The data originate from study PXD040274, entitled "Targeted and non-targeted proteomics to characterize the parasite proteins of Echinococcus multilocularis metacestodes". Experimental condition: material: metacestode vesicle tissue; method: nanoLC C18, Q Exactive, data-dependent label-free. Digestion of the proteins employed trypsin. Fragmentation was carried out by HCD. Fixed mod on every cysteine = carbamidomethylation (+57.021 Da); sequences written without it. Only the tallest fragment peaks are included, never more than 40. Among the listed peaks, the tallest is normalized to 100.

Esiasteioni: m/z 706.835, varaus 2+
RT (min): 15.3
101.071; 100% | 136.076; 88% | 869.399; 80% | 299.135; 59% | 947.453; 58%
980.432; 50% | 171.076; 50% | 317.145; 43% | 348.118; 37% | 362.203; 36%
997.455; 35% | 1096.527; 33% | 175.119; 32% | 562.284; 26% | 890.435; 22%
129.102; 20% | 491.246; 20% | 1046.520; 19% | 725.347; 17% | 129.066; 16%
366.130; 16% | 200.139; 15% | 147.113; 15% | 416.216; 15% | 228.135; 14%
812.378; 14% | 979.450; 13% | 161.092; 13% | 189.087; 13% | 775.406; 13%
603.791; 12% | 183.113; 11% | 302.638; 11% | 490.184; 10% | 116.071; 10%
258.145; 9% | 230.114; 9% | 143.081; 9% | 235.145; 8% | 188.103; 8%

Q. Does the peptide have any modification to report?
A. Nope.

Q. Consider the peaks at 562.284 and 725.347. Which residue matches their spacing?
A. It works out to 163.063, which fits tyrosine (Y) (residue mass 163.063).

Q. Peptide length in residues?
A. 13 amino acid residues.

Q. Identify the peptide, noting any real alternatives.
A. STQVQGSYAESQK [0.99]

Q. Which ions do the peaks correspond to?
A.
y1 +K	147.113
y3 +SQ	362.203
y4 +E	491.246
y5 +A	562.284
y6 +Y	725.347
y7 +S	812.378
y8 +G	869.399
y9 +Q	997.455
y10 +V	1096.527
b2 +ST	189.087
b3 +Q	317.145
b4 +V	416.216
y1-H2O	129.102
y2-NH3	258.145
y9-H2O	979.450
y9-NH3	980.432
y11-H2O^2	603.791
b2-H2O	171.076
b3-H2O	299.135
a2	161.092
internal QV-CO	200.139
internal QV	228.135
internal TQ	230.114
imm. Q	101.071
imm. Y	136.076

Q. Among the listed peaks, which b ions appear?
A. b2, b3 and b4.

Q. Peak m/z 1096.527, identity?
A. The identity of the m/z 1096.527 peak is y10: the last 10 residues (VQGSYAESQK), charge 1+.

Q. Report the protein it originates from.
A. Cleavage stimulation factor subunit 3 (EmuJ_000442500, A0A068XXN8), residues 151 to 163.

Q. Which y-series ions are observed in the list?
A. y1, y3, y4, y5, y6, y7, y8, y9 and y10.